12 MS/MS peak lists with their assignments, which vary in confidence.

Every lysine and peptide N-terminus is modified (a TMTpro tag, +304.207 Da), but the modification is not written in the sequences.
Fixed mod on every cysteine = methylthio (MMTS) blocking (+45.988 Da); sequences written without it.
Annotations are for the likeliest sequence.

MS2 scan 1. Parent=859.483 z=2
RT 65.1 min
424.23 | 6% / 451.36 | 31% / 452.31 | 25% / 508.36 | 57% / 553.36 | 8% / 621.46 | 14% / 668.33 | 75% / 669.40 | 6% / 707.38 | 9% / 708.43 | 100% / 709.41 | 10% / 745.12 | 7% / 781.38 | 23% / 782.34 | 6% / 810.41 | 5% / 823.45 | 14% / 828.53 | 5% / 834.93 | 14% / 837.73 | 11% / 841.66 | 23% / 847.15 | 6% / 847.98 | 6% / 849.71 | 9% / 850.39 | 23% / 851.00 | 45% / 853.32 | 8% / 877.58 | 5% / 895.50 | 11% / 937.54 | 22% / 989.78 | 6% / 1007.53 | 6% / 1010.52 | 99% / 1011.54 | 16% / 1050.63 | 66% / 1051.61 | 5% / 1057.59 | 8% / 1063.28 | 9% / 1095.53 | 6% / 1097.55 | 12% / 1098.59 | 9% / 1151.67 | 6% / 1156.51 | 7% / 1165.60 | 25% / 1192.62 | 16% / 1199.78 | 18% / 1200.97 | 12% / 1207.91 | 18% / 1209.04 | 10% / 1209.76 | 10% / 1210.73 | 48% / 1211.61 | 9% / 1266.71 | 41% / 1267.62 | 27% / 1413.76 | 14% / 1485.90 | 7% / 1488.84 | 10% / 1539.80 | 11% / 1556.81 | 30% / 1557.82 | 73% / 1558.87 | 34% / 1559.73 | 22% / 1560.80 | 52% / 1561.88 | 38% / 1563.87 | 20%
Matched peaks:
451.36: y1+
508.36: y2+
621.46: y3+
708.43: y4+
823.45: y5+
937.54: y6+
1050.63: y7+
1165.60: y8+
1266.71: y9+
452.31: b1+
553.36: b2+
668.33: b3+
781.38: b4+
895.50: b5+
1010.52: b6+
1097.55: b7+
1210.73: b8+
877.58: b5-H2O+
1192.62: b8-H2O+
424.23: a1+
850.39: parent-H2O++
669.40: b3+ isotope
709.41: y4+ isotope
782.34: b4+ isotope
1011.54: b6+ isotope
1051.61: y7+ isotope
1098.59: b7+ isotope
1211.61: b8+ isotope
Top candidate: FTDINDSLGK
How sure: 0.99
Calculated mass: 1716.9543 Da
Matched intensity: 57%
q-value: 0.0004
Source protein: WW domain-containing oxidoreductase (WWOX, Q9NZC7)

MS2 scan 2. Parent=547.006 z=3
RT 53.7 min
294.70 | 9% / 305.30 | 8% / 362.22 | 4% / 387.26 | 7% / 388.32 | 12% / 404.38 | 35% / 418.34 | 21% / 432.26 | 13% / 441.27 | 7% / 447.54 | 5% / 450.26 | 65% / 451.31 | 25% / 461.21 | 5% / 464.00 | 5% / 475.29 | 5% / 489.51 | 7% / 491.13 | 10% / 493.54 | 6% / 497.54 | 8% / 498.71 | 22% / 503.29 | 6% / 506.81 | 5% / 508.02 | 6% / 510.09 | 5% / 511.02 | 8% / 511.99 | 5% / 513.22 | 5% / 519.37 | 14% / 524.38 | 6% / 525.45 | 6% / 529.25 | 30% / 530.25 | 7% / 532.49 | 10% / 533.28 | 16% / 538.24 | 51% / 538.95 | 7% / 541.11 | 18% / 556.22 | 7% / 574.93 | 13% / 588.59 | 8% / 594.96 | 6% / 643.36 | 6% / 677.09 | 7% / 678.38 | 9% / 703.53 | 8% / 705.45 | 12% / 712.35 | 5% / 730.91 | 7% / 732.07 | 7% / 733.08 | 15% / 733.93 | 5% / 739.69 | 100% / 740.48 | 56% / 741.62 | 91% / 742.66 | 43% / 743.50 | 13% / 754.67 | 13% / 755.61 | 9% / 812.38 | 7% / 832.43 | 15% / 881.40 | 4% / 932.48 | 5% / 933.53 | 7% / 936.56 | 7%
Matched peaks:
404.38: y4++
936.56: y5+
574.93: y7++
362.22: b1+
491.13: b2+
832.43: b5+
733.08: b8++
541.11: parent-H2O+++
Top candidate: GELVESLKR
How sure: 0.65
Runners-up: LTVDEAVRK (prob. 0.10); anything else (prob. 0.25)
More than one peptide fits the precursor and some of the fragments.

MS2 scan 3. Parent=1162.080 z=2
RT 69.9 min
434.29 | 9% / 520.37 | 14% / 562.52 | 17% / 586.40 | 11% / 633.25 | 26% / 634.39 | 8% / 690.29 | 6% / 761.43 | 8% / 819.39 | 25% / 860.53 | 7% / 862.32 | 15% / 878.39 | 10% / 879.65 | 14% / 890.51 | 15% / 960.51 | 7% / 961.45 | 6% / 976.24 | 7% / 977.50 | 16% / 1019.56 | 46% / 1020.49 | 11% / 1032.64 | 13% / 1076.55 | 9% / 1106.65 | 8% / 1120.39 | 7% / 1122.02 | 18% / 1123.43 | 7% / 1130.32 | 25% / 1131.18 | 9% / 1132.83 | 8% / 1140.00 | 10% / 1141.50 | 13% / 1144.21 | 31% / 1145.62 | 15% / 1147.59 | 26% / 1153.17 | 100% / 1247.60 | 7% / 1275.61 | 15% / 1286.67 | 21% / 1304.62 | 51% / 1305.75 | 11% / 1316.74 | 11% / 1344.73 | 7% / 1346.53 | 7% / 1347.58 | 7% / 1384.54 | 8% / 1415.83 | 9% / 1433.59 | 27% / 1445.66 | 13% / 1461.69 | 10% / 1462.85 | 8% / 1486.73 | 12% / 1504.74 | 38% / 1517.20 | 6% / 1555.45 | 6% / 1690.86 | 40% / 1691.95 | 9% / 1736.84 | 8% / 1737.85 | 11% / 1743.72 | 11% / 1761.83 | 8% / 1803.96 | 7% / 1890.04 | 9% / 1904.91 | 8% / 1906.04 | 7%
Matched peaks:
878.39: y7+
977.50: y8+
1304.62: y12+
1433.59: y13+
1504.74: y14+
1690.86: y16+
1761.83: y17+
1890.04: y18+
434.29: b1+
633.25: b3+
690.29: b4+
819.39: b5+
890.51: b6+
1019.56: b7+
1076.55: b8+
1147.59: b9+
1275.61: b10+
1346.53: b11+
1445.66: b12+
860.53: y7-H2O+
960.51: y8-NH3+
1286.67: y12-H2O+
1486.73: y14-H2O+
1153.17: parent-H2O++
634.39: b3+ isotope
1020.49: b7+ isotope
1305.75: y12+ isotope
1347.58: b11+ isotope
1691.95: y16+ isotope
Top candidate: EQAGEAEGAQAVTQLM(ox)VDR
How sure: 0.99
Calculated mass: 2322.1446 Da
Matched intensity: 61%
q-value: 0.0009
Source protein: AP-3 complex subunit delta-1 (AP3D1, O14617)

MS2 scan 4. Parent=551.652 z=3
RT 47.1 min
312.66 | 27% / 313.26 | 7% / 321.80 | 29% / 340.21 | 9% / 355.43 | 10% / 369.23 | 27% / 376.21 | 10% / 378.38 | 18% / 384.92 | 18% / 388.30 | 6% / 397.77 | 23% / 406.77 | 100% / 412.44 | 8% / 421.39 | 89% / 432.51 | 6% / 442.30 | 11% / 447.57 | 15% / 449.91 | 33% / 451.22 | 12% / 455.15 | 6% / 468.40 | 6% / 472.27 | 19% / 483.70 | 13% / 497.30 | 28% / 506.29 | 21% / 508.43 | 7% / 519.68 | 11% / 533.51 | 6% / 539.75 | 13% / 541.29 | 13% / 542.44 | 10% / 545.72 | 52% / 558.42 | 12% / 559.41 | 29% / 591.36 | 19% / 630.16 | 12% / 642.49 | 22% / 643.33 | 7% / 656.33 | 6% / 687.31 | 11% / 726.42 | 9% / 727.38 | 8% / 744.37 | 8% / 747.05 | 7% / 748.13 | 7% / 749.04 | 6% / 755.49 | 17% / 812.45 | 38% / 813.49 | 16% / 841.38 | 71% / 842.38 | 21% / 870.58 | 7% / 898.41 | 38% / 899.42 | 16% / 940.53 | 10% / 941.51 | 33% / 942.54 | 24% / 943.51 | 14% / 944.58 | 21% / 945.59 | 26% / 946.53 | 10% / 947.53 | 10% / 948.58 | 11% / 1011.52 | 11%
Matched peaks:
472.27: y4+
559.41: y5+
687.31: y6+
744.37: y7+
841.38: y8+
421.39: y8++
898.41: y9+
449.91: y9++
1011.52: y10+
506.29: y10++
442.30: b1+
541.29: b2+
642.49: b3+
321.80: b3++
755.49: b4+
378.38: b4++
812.45: b5+
406.77: b5++
483.70: b7++
591.36: b9++
948.58: b7-H2O+
545.72: parent-H2O+++
643.33: b3+ isotope
813.49: b5+ isotope
842.38: y8+ isotope
899.42: y9+ isotope
Top candidate: HVTLGPGQSPLSR
How sure: 0.99
Calculated mass: 1651.9330 Da
Matched intensity: 60%
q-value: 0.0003
Source protein: Synemin (SYNM, O15061)

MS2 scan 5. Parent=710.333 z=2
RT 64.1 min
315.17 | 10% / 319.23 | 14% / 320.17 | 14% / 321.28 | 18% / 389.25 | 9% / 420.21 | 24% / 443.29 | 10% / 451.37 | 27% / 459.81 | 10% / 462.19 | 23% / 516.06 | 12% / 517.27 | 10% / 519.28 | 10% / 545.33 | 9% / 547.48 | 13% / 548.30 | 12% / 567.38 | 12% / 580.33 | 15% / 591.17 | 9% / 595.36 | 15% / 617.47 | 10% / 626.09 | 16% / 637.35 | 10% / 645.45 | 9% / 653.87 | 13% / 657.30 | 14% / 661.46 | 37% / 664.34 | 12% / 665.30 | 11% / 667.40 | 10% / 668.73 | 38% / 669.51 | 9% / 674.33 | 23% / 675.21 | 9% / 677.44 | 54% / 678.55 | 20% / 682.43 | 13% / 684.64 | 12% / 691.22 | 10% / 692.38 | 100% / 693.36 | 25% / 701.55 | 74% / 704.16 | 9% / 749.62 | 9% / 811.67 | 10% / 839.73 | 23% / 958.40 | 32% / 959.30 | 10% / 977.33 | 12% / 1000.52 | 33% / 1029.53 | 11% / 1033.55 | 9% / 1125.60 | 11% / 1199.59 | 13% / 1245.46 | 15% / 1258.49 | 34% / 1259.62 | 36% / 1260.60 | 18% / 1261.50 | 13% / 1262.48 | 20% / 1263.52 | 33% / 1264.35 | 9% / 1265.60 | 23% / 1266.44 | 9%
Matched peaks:
462.19: y4+
591.17: y5+
1000.52: y8+
420.21: b1+
567.38: b2+
958.40: b5+
1029.53: b6+
1245.46: b8+
701.55: parent-H2O++
959.30: b5+ isotope
Top candidate: DFCIEASER
How sure: 0.99
Calculated mass: 1418.6495 Da
Matched intensity: 20%
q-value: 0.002
Source protein: 182 kDa tankyrase-1-binding protein (TNKS1BP1, Q9C0C2)

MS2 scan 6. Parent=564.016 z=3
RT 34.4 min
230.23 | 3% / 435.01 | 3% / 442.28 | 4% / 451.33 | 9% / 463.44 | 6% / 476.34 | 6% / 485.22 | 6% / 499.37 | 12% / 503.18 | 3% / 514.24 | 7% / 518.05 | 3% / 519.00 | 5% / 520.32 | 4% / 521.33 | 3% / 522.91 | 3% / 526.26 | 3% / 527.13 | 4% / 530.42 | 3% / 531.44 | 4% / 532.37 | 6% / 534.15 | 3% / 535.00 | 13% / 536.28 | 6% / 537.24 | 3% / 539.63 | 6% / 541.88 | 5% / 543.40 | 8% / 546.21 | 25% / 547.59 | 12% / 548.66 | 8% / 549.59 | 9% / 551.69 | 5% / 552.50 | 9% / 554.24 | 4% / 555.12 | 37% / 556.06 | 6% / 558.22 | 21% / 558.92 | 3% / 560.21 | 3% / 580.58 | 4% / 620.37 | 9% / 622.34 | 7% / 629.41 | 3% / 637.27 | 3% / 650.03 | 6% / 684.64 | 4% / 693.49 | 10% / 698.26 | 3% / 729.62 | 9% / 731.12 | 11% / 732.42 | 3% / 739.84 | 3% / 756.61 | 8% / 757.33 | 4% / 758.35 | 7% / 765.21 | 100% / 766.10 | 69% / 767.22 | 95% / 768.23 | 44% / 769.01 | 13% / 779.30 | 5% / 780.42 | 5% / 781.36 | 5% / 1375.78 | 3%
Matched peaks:
451.33: y1+
442.28: y2++
499.37: y3++
535.00: y4++
650.03: y6++
622.34: b3+
693.49: b4+
620.37: b6++
558.22: parent-H2O+++
Top candidate: STEANKK
How sure: 0.90
Calculated mass: 1689.0243 Da
Matched intensity: 13%
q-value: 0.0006
Source protein: Golgin subfamily B member 1 (GOLGB1, Q14789)

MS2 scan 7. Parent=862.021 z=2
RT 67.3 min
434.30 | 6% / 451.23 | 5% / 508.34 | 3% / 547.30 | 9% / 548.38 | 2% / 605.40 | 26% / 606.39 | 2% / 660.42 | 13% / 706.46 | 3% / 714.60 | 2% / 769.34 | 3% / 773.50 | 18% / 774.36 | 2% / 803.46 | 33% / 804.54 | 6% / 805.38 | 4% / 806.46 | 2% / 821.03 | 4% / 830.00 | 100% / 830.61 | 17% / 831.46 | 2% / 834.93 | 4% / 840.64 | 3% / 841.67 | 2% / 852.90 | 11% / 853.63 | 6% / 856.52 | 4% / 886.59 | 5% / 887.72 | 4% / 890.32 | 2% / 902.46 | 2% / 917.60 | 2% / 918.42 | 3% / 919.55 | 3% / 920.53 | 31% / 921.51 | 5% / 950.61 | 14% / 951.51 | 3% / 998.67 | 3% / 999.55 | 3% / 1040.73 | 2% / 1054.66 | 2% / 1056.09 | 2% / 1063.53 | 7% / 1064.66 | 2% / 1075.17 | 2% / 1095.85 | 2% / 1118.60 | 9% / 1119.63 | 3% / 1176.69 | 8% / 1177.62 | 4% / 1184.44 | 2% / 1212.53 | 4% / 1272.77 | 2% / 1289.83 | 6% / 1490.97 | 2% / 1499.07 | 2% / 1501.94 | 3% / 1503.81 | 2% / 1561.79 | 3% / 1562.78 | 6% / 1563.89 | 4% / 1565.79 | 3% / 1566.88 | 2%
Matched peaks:
451.23: y1+
508.34: y2+
605.40: y3+
706.46: y4+
803.46: y5+
950.61: y6+
1063.53: y7+
1176.69: y8+
1289.83: y9+
547.30: b2+
660.42: b3+
773.50: b4+
920.53: b5+
1118.60: b7+
902.46: b5-H2O+
999.55: b6-H2O+
852.90: parent-H2O++
548.38: b2+ isotope
606.39: y3+ isotope
774.36: b4+ isotope
804.54: y5+ isotope
921.51: b5+ isotope
951.51: y6+ isotope
1064.66: y7+ isotope
1119.63: b7+ isotope
1177.62: y8+ isotope
Top candidate: EILLM(ox)PTPGK
How sure: 0.99
Calculated mass: 1722.0247 Da
Matched intensity: 51%
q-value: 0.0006
Source protein: ALK tyrosine kinase receptor (ALK, Q9UM73)

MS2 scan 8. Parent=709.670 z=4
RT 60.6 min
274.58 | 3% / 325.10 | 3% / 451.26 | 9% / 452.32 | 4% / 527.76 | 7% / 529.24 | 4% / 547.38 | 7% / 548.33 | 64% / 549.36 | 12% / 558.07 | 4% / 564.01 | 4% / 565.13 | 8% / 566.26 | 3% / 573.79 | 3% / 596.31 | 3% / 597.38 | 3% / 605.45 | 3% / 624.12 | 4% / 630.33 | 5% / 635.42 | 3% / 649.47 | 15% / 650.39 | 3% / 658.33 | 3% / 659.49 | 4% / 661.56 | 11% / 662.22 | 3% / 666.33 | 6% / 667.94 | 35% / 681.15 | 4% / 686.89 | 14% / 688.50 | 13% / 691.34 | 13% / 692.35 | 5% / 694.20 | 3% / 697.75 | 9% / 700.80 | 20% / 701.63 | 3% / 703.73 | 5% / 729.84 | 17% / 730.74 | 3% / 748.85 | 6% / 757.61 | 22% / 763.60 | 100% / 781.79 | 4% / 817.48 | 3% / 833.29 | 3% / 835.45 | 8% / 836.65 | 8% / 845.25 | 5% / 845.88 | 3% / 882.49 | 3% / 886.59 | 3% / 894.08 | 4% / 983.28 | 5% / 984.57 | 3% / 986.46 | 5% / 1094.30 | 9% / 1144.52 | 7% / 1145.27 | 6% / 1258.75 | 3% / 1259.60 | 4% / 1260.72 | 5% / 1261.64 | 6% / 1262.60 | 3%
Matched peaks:
451.26: y1+
548.33: y2+
649.47: y3+
835.45: y5+
700.80: y17+++
894.08: b11++
686.89: b14+++
1094.30: b15++
729.84: b15+++
763.60: b16+++
817.48: y5-H2O+
836.65: b10-H2O++
757.61: b16-H2O+++
667.94: y10++ or b13+++
549.36: y2+ isotope
650.39: y3+ isotope
Top candidate: KIPVFHNGSTPTLGETPK
How sure: 0.99
Calculated mass: 2834.6476 Da
Matched intensity: 59%
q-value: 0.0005
Source protein: Sodium bicarbonate cotransporter 3 (SLC4A7, Q9Y6M7)

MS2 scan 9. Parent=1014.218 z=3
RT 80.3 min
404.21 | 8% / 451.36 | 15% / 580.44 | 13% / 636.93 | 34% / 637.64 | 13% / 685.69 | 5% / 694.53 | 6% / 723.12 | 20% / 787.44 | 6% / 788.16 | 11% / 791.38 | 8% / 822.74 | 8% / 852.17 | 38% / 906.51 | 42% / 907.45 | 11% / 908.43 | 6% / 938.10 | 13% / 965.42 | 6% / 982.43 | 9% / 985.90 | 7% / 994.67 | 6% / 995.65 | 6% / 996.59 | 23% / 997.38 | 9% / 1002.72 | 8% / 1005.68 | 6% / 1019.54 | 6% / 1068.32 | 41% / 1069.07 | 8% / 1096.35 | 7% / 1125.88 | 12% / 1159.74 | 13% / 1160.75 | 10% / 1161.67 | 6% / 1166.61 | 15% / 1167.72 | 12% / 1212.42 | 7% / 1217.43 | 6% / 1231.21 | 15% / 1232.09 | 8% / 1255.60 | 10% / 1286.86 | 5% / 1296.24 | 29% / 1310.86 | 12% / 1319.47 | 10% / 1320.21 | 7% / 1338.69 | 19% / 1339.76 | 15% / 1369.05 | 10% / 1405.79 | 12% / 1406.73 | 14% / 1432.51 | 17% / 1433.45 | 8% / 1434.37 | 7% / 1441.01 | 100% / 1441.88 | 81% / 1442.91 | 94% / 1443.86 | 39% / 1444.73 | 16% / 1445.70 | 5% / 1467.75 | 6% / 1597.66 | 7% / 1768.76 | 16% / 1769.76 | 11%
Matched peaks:
451.36: y1+
580.44: y2+
1159.74: y4+
636.93: y5++
694.53: y6++
723.12: y7++
787.44: y8++
852.17: y9++
938.10: y11++
1068.32: y13++
1125.88: y14++
1255.60: y17++
1319.47: y18++
404.21: b1+
791.38: b5+
906.51: b6+
1019.54: b7+
1166.61: b8+
1338.69: b10+
1467.75: b11+
1768.76: b14+
1231.21: b17++
994.67: y3-H2O+
995.65: y3-NH3+
1286.86: b18-H2O++
907.45: b6+ isotope
1160.75: y4+ isotope
1167.72: b8+ isotope
1339.76: b10+ isotope
1769.76: b14+ isotope
Top candidate: VQSTADIFGDEEGDLFKEK
How sure: 0.99
Calculated mass: 3039.6222 Da
Matched intensity: 42%
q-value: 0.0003

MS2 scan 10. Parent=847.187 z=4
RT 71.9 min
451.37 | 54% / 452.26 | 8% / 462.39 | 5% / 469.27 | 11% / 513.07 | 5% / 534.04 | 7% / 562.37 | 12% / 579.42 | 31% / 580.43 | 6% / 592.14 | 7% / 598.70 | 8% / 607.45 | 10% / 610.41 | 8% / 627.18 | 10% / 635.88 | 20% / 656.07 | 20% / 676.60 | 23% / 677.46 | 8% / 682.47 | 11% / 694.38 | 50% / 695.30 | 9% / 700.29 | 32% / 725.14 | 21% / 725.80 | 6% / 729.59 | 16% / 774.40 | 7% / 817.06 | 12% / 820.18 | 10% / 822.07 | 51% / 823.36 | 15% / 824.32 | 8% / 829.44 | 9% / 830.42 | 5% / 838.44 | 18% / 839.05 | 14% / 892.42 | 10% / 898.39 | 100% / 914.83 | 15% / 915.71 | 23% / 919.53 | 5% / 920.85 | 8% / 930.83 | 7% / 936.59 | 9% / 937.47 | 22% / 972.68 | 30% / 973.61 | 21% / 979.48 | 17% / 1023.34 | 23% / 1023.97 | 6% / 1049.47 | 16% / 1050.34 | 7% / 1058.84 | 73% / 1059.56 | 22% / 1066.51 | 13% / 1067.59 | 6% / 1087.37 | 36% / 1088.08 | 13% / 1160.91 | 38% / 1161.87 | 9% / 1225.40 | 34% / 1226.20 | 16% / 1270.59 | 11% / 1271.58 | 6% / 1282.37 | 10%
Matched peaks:
451.37: y1+
579.42: y2+
694.38: y3+
823.36: y4+
937.47: y5+
469.27: y5++
1066.51: y6+
534.04: y6++
607.45: y7++
1270.59: y8+
635.88: y8++
936.59: y13++
462.39: b2++
513.07: b3++
592.14: b5++
656.07: b6++
729.59: b7++
822.07: b9++
972.68: b11++
1023.34: b12++
1058.84: b13++
1087.37: b14++
1160.91: b15++
1225.40: b16++
1282.37: b17++
562.37: y2-NH3+
919.53: y5-H2O+
1049.47: y6-NH3+ or b13-H2O++
452.26: y1+ isotope
580.43: y2+ isotope
695.30: y3+ isotope
824.32: y4+ isotope
1067.59: y6+ isotope
1271.58: y8+ isotope
Top candidate: KWTGTQFGQWDTAGFENEDQK
How sure: 0.99
Calculated mass: 3384.7197 Da
Matched intensity: 59%
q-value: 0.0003
Source protein: Lysine-rich nucleolar protein 1 (KNOP1, Q1ED39)

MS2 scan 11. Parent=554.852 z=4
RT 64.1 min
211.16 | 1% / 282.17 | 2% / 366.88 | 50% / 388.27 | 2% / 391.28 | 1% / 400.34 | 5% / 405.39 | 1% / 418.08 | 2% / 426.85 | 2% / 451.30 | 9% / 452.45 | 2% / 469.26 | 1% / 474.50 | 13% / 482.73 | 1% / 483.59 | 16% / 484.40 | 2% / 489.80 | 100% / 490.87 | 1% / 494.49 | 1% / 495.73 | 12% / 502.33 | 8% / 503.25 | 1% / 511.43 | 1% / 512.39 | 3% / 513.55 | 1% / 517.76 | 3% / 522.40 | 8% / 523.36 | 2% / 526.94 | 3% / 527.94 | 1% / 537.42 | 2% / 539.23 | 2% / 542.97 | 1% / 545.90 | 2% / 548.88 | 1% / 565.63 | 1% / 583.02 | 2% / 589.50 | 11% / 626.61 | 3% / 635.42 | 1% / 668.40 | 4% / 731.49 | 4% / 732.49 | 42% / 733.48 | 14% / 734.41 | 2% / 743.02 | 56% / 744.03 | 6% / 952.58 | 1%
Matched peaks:
451.30: y1+
522.40: y2+
732.49: y4+
366.88: y4++
626.61: y6++
668.40: b3+
483.59: b6++
526.94: b7++
743.02: b8++
474.50: b6-H2O++
517.76: b7-H2O++
539.23: a2+
452.45: y1+ isotope
523.36: y2+ isotope
733.48: y4+ isotope
Top candidate: VYTPSISKPLAK
How sure: 0.99
Calculated mass: 2215.3762 Da
Matched intensity: 55%
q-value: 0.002
Source protein: Threonylcarbamoyladenosine tRNA methylthiotransferase (CDKAL1, Q5VV42)

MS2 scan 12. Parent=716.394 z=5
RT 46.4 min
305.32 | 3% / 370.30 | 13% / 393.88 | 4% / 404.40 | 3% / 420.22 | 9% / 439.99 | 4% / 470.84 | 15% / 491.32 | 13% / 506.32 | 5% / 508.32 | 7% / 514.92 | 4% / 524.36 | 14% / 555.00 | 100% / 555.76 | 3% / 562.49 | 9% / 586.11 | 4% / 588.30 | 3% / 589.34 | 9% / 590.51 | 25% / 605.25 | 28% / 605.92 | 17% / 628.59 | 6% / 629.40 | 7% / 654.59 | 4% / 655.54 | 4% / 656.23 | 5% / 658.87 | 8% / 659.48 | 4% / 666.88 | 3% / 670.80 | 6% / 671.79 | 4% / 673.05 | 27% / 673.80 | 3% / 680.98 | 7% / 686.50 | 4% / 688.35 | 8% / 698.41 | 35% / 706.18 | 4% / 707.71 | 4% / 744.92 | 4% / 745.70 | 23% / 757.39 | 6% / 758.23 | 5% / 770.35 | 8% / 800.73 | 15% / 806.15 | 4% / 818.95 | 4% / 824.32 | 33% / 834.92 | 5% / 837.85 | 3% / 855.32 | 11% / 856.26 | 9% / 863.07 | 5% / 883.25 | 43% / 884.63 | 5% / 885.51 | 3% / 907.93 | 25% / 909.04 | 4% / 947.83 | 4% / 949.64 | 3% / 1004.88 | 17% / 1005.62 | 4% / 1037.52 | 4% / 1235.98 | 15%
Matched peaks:
508.32: y2+
470.84: y3++
555.00: y5++
590.51: y6++
770.35: y9++
883.25: y11++
589.34: y11+++
1004.88: y14++
745.70: y16+++
673.05: b6++
907.93: b11++
800.73: b16+++
1235.98: b17++
824.32: b17+++
491.32: b3++ or y2-NH3+
Top candidate: MKLPEHPEGGEPEDDEAPAKGK
How sure: 0.99
Calculated mass: 3576.9240 Da
Matched intensity: 54%
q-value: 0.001
Source protein: Cell growth-regulating nucleolar protein (LYAR, Q9NX58)

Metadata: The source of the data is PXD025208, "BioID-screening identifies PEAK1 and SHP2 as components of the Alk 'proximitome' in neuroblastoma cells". The sample was sourced from Homo sapiens. Conditions of this sample: strain: neuroblastoma cell line expressing inducible ALK-BirA*; material: cells; extract: streptavidin pull-down of biotinylated proteins. The proteins had been digested by trypsin. Fragment spectra were generated by CID and measured on Orbitrap Fusion Lumos. Fragments were measured at unit resolution, so match them within 0.5 m/z.